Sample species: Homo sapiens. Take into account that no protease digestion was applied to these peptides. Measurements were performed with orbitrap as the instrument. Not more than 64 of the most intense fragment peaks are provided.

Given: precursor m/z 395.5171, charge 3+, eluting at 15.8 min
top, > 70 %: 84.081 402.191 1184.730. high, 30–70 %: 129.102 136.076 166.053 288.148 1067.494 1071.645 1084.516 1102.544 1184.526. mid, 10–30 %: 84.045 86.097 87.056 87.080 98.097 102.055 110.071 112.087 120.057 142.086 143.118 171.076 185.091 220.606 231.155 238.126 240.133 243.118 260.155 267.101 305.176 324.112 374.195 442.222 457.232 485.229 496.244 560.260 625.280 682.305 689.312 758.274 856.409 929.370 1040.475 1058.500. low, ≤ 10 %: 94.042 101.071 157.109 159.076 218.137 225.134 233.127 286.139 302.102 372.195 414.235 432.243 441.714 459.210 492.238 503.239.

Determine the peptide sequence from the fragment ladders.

From precursor m/z 395.5171 and charge 3+, the neutral mass comes to 1183.529 Da.

Reading the y ions from the C-terminus, with water plus a proton (19.018) as the start:
y1 166.053: +147.035 = M(+15.99)
y2 267.101: +101.048 = T
y4 496.244: +229.143 = tentatively K + T, order unknown
y5 625.280: +129.036 = E
y6 682.305: +57.025 = G
From the final y ion to the whole peptide (MH+): 502.23 = an unassigned stretch

b-ion ladder, read starting at the N-terminus, from a single proton (1.007):
b2 288.148: +287.141 = tentatively M + R, or T + W, order unknown
b3 402.191: +114.043 = N
b4 503.239: +101.048 = T
b5 560.260: +57.021 = G

From these steps alone: <gap 287.141>NTGE<gap 229.143>TM[+15.9949].

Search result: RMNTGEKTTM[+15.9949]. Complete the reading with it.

287.141 = RM (calculated 287.142)
229.143 = KT (calculated 229.143)
Total: 1183.533 Da calculated, 1183.529 Da from the precursor.

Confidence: very strong
Ion assignments:
immonium E-H2O	84.045
immonium K-NH3	84.081
immonium N	87.056
immonium E	102.055
immonium R-NH3	112.087
y1	166.053
b4-H2O++	243.118
a2	260.155
y2	267.101
b2	288.148
a3	374.195
b3	402.191
y4-CH4SO	432.243
b4-H2O	485.229
y4	496.244
b4	503.239
b5	560.260
y5	625.280
y6	682.305